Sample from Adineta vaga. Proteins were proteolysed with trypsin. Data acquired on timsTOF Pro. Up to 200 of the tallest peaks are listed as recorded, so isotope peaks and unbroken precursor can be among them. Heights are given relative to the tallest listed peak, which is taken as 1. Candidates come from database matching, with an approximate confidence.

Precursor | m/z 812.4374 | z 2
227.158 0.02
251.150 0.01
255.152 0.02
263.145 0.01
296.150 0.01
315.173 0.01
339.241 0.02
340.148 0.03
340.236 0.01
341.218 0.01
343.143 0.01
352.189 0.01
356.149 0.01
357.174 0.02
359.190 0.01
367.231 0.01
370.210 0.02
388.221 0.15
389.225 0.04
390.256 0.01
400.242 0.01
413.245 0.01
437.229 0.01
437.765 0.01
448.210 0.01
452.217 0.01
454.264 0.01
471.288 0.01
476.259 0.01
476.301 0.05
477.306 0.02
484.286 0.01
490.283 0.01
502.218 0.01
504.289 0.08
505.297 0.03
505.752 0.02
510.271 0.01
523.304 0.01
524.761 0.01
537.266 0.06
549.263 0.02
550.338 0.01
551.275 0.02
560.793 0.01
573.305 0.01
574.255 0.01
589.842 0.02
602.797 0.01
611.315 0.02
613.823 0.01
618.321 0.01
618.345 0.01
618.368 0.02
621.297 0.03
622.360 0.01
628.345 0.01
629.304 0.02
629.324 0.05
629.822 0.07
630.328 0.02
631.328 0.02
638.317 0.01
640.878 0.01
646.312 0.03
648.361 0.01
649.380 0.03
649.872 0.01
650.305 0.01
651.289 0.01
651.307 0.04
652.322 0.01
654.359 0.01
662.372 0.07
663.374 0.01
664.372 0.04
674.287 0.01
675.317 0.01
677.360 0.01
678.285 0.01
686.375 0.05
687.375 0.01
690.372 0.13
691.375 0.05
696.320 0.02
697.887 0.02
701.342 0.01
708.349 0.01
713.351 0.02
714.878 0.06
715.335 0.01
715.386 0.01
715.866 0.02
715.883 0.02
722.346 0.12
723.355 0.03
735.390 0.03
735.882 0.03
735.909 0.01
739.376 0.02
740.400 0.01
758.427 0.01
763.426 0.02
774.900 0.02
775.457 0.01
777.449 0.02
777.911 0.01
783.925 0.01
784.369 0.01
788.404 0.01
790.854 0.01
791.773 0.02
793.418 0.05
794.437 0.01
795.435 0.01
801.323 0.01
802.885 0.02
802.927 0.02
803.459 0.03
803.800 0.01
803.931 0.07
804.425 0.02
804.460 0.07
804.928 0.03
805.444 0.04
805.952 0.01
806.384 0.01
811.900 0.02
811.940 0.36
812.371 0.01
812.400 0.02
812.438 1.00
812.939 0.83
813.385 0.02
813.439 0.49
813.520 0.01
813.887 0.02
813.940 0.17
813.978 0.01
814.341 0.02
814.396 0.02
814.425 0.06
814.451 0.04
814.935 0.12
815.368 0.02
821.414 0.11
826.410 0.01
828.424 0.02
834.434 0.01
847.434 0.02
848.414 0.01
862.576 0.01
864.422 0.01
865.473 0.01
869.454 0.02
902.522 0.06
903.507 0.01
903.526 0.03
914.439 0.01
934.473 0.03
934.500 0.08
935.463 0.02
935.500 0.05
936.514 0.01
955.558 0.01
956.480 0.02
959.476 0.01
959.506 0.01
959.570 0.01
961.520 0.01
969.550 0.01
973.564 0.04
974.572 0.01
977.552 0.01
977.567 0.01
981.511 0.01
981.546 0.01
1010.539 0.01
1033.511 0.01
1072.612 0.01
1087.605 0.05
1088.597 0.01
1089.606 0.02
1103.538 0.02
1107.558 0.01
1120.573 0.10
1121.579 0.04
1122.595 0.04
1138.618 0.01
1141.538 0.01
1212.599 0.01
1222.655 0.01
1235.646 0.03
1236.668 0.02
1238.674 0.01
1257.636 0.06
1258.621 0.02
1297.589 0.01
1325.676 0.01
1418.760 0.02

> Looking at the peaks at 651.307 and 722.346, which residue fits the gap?
Difference 71.039, in line with alanine (A) (residue mass 71.037).

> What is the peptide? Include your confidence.
GPVLHWLVANFQDK
Assignment confidence: very strong, 99%
Other candidates: none

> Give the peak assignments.
a4 at 339.24, b4 at 367.23, internal LHW at 437.23, a5 at 476.30, a5 iso1 at 477.31, b5 at 504.29, b5 iso1 at 505.30, y4 at 537.27, y9++ at 560.79, y10++ at 629.32, y10++ iso1 at 629.82, y10++ iso2 at 630.33, y5 at 651.31, a6 at 662.37, a6 iso1 at 663.37, y11-NH3++ at 677.36, b6 at 690.37, b6 iso1 at 691.38, y6 at 722.35, y6 iso1 at 723.36, y12++ at 735.39, b13++ at 739.38, a7 at 775.46, y13++ at 783.93, b7 at 803.46, precursor-NH3++ at 803.93, precursor-NH3++ iso1 at 804.43, precursor-NH3++ iso2 at 804.93, precursor++ at 812.44, precursor++ iso1 at 812.94, precursor++ iso2 at 813.44, precursor++ iso3 at 813.94, y7 at 821.41, b8 at 902.52, b8 iso1 at 903.53, y8 at 934.50, y8 iso1 at 935.50, b9-H2O at 955.56, b9 at 973.56, b9 iso1 at 974.57, b10 at 1087.61, y9-NH3 at 1103.54, y9 at 1120.57, y9 iso1 at 1121.58, y10 at 1257.64
Further peaks fit a co-eluting peptide: AVELAANYDGAVYIR, 2+, precursor 812.92. Ions: y4 at 550.34, y7 at 793.42, y8 at 956.48, y11 at 1212.60, y12 at 1325.68